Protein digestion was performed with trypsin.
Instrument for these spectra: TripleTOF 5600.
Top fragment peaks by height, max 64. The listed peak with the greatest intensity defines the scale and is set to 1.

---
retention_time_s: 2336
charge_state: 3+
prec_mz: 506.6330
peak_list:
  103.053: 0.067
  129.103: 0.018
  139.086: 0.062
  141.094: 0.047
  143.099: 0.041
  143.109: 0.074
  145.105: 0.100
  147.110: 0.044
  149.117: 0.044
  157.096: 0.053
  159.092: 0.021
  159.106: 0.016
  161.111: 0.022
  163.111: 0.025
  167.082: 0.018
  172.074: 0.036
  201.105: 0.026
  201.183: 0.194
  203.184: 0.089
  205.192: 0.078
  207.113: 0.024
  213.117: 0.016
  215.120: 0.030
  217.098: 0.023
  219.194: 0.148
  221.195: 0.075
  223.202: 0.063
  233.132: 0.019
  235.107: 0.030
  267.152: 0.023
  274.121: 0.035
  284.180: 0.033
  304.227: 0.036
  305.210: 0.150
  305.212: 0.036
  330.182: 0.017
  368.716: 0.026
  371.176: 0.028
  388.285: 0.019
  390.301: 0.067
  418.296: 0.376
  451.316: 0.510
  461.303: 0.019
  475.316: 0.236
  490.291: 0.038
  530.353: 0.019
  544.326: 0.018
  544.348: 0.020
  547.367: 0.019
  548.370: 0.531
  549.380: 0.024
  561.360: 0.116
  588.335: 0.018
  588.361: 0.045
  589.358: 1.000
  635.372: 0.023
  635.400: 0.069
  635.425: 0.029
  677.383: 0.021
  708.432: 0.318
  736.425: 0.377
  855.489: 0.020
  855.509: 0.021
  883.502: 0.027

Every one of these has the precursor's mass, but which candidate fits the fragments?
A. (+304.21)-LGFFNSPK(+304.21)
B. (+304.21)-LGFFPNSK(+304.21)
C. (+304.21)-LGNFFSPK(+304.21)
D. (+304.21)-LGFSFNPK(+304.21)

C. b and y ions matched in the spectrum: 6 for A, 3 for B, 8 for C and 4 for D.

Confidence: 99%
Labelled peaks: int FS-CO at 207.113; int FS-H2O at 217.098; int FS at 235.107; whole tag at 305.212; a1 at 390.301; b1 at 418.296; y1 at 451.316; b2 at 475.316; y2 at 548.370; a3 at 561.360; b3 at 589.358; y3 at 635.400; a4 at 708.432; b4 at 736.425; b5 at 883.502